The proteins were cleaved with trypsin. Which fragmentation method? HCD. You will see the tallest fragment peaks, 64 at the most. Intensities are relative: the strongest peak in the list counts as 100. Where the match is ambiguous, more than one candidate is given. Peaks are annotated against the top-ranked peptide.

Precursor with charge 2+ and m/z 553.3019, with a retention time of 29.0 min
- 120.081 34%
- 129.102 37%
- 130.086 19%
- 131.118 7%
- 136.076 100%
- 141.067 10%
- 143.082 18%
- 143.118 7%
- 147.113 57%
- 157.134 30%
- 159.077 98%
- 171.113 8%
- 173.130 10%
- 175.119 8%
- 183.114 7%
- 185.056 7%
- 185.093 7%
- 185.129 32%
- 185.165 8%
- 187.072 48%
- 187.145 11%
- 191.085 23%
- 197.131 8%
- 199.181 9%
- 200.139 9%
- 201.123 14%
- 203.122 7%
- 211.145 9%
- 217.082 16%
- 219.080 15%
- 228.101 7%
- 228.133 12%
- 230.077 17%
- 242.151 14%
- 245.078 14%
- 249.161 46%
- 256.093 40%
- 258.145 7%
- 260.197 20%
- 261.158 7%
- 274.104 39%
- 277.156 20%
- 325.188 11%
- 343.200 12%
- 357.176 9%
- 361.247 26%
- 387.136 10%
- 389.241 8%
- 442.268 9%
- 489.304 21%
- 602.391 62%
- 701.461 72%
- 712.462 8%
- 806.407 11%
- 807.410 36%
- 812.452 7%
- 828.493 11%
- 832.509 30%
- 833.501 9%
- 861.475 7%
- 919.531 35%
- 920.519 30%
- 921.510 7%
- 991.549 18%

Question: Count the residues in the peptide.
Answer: 10 residues.

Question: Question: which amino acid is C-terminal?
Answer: K = lysine.

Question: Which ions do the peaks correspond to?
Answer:
147.113 → y1
260.197 → y2
361.247 → y3
489.304 → y4
602.391 → y5
701.461 → y6
832.509 → y7
919.531 → y8
187.072 → b2
274.104 → b3
129.102 → y1-18
130.086 → y1-17
256.093 → b3-18
387.136 → b4-18
159.077 → a2
191.085 → internal-SM-28
219.080 → internal-SM
242.151 → internal-IQ
325.188 → internal-IQT-18
343.200 → internal-IQT
442.268 → internal-VIQT

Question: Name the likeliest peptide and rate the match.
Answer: DASMVIQTLK, near certain

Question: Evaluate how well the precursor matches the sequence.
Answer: Theoretical m/z 553.2997; mass error +3.9 ppm.

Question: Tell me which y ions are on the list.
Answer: y1, y2, y3, y4, y5, y6, y7 and y8.

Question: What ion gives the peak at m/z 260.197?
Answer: m/z 260.197 corresponds to y2, i.e. the last 2 residues (LK), charge 1+.

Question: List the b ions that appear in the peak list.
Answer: b2 and b3.